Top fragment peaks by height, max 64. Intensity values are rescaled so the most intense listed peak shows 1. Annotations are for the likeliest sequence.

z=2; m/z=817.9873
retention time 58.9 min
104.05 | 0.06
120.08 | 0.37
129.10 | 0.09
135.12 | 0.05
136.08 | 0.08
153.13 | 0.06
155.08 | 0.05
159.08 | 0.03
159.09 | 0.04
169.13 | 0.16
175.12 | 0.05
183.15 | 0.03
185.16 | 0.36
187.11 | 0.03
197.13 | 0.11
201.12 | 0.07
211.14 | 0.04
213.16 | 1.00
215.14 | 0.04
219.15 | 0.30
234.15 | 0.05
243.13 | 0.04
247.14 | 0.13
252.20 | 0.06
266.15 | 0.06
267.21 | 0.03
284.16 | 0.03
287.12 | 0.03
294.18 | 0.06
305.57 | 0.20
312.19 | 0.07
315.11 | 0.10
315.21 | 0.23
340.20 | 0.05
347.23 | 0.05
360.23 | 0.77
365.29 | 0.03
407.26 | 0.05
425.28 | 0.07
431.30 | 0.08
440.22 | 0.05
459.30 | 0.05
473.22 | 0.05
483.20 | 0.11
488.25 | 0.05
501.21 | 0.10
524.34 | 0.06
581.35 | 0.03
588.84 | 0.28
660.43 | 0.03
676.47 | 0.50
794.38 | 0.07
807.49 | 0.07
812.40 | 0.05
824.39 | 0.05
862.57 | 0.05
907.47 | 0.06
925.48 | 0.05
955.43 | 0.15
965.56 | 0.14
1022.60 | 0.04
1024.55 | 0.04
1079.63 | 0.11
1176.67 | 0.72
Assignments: {"y1": 153.13, "y2": 252.20, "y3": 365.29, "y6": 676.47, "y8": 862.57, "y9": 1022.60, "y10": 1079.63, "y11": 1176.67, "y11++": 588.84, "b2": 213.16, "b3": 360.23, "b4": 459.30, "y1-H2O": 135.12, "a2": 185.16, "a4": 431.30, "int. PG": 155.08, "int. VP-CO": 169.13, "int. PL-CO": 183.15, "int. SV": 187.11, "int. VP": 197.13, "int. PL": 211.14, "int. LT": 215.14, "int. VF-CO": 219.15, "int. VF": 247.14, "int. SVP-H2O": 266.15, "int. SVP": 284.16, "int. PLT-H2O": 294.18, "int. PLT": 312.19, "int. PGC(+57.02)": 315.11, "int. PLTI": 425.28, "int. PGC(+57.02)SV": 501.21, "int. PLTIV": 524.34, "F immonium": 120.08}
Assignment: IVFVPGC(+57.02)SVPLTIVK(+6.02)
Estimated confidence: very strong, 99%
PTMs: carbamidomethylation on C7 and a heavy SILAC label on K15; Calculated mass: 1633.9573 Da; Matched intensity: 74%; Bonds covered: 10 of 14; Organism: Mus musculus; Residues the ladder does not order: I1-V2, S8-V9, P10-T12

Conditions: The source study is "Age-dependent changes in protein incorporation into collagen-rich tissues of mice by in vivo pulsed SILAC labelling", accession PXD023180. This sample is of Mus musculus origin. Experimental condition: treatment: pulsed SILAC heavy lysine diet. Digestion of the proteins employed trypsin. Fragmentation used: HCD.